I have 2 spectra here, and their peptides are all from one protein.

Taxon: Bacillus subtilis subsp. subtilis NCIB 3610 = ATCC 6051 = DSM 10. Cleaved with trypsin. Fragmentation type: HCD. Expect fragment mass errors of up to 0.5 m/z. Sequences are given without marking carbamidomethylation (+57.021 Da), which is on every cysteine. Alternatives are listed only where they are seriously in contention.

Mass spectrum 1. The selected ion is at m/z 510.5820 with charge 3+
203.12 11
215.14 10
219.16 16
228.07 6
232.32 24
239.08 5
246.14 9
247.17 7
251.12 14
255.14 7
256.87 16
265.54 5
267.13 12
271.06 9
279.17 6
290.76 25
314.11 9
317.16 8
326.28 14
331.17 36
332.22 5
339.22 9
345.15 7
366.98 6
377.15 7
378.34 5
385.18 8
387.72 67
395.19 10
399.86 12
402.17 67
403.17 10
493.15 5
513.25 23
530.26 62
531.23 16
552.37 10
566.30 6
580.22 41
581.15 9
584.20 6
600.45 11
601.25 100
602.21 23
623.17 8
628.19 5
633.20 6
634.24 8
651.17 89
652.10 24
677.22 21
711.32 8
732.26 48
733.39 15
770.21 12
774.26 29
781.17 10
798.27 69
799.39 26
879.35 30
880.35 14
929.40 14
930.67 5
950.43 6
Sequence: HEQNAAFMAQAVGR (confidence 99%)
Annotation: {"y6": 601.25, "b6": 651.17, "b7": 798.27, "y4": 402.17, "y5": 530.26, "y7": 732.26, "b5": 580.22, "y3": 331.17, "y8": 879.35, "b7 isotope": 799.39, "b5++": 290.76, "b6 isotope": 652.10, "y5-NH3": 513.25, "y6 isotope": 602.21, "y5 isotope": 531.23, "y7 isotope": 733.39, "b6++": 326.28, "b8": 929.40, "y8 isotope": 880.35, "b2": 267.13, "b7++": 399.86, "b11++": 600.45, "y4 isotope": 403.17, "b3": 395.19, "b5 isotope": 581.15, "y3-NH3": 314.11, "y4-NH3": 385.18, "b4++": 255.14, "b3-H2O": 377.15, "y6-NH3": 584.20, "b6-H2O": 633.20, "y9": 950.43, "y5++": 265.54, "a2": 239.08}

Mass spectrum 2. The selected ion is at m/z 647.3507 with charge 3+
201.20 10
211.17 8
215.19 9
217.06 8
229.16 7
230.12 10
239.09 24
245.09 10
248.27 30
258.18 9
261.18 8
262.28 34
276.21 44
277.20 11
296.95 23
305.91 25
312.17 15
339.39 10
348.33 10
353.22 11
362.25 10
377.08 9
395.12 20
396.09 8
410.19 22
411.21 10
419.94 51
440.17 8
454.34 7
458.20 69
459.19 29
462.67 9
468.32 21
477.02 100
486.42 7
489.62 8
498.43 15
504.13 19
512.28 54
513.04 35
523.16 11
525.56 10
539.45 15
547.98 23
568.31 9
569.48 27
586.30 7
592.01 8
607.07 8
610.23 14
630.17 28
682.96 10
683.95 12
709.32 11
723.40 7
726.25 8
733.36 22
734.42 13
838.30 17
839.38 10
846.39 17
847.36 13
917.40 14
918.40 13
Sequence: RTHQSLDNAALFQPITK (confidence 99%)
Annotation: {"b8++": 477.02, "y4": 458.20, "b9++": 512.28, "b7++": 419.94, "b4++": 262.28, "y2": 248.27, "b10++": 547.98, "y6": 733.36, "b3": 395.12, "y7": 846.39, "b7": 838.30, "y8": 917.40, "b5": 610.23, "y6 isotope": 734.42, "b4": 523.16, "y13++": 709.32, "b7 isotope": 839.38, "b6++": 362.25, "y5-H2O": 568.31, "b2": 258.18, "b3-H2O": 377.08, "y4-H2O": 440.17, "b3 isotope": 396.09, "y5": 586.30, "b6": 723.40}

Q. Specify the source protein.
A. Acetolactate synthase (alsS, Q04789).

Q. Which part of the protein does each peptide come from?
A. HEQNAAFMAQAVGR (59-72), RTHQSLDNAALFQPITK (120-136).

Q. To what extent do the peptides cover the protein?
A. A total of 31 of 570 residues (5%).